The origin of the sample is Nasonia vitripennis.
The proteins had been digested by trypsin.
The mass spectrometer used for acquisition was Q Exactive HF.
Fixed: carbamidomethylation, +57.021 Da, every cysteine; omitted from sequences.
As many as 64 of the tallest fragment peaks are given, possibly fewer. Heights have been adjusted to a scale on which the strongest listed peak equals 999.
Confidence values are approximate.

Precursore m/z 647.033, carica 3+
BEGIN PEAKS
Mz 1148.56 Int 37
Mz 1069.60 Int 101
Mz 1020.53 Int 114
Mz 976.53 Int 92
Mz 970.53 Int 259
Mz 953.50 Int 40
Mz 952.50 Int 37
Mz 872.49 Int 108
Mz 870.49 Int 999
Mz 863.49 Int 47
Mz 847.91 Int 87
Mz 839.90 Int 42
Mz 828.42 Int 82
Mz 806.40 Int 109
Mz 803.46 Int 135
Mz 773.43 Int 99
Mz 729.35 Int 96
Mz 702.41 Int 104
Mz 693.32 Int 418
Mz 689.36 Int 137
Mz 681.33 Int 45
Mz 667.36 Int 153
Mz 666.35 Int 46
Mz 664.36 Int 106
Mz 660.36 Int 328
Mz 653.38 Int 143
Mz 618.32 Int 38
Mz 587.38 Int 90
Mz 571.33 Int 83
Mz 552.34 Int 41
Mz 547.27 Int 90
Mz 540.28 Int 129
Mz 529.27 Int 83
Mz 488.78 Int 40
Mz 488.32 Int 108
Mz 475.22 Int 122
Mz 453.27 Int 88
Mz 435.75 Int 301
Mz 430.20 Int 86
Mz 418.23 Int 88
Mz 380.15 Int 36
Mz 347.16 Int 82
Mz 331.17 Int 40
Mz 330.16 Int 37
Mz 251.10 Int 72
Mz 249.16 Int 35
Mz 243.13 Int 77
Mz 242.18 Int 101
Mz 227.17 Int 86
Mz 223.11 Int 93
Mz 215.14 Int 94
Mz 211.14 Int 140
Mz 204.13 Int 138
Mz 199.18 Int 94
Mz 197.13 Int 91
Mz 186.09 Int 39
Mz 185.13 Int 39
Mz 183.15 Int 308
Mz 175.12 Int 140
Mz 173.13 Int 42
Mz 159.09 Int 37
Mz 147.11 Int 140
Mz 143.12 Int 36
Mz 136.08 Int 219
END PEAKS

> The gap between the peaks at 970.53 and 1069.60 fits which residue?
With a residue mass of 99.07, valine (V) matches the gap of 99.07.

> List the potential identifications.
1. IKPTTPFGQVPILEVDGK [almost certain]

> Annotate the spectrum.
870.49,y8
660.36,y6
435.75,y8^2
970.53,b9
667.36,internal PILEVD
147.11,y1
204.13,y2
242.18,b2
1069.60,b10
773.43,y7
547.27,y5
418.23,y4
453.27,internal PILE
430.20,internal PFGQ
552.34,internal PILEV
953.50,b9-17

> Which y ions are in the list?
y1, y2, y4, y5, y6, y7 and y8.

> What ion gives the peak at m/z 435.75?
m/z: 435.75 | Ion: y8^2 | Description: the last 8 residues (PILEVDGK), charge 2+